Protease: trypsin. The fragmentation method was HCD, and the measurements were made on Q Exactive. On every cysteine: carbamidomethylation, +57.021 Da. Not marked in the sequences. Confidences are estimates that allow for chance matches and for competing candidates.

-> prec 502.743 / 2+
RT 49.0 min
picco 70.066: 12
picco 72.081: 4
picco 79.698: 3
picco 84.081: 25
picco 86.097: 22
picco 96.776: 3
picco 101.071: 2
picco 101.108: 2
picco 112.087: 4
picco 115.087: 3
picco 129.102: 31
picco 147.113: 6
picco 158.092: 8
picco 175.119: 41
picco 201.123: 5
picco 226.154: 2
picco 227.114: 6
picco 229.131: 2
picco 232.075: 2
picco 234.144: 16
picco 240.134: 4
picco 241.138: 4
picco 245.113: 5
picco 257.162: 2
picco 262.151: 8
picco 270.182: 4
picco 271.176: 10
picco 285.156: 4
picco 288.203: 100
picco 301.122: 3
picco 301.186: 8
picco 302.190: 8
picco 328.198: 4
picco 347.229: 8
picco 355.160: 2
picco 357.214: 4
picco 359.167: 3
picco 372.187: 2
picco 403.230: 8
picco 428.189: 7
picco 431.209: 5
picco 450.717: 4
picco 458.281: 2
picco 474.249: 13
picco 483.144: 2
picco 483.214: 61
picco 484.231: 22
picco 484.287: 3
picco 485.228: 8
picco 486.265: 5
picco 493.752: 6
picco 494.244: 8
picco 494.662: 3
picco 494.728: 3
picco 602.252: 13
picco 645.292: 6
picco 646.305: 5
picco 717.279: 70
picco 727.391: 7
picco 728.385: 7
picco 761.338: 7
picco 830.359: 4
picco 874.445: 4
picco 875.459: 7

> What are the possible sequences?
SRDQDDLR
Match probability: 98%

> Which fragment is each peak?
175.12 → y1+
288.20 → y2+
403.23 → y3+
761.34 → y6+
359.17 → b3+
602.25 → b5+
717.28 → b6+
830.36 → b7+
158.09 → y1-NH3+
271.18 → y2-NH3+
450.72 → y7-NH3++
227.11 → b2-NH3+
86.10 → imm. L/I
101.07 → imm. Q
112.09 → imm. R-NH3

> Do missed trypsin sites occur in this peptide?
Total missed: 1 (after R2).

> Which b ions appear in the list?
b3, b5, b6 and b7.

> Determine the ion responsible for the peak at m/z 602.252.
You are looking at b5+ at m/z 602.252, which corresponds to the first 5 residues (SRDQD), charge 1+.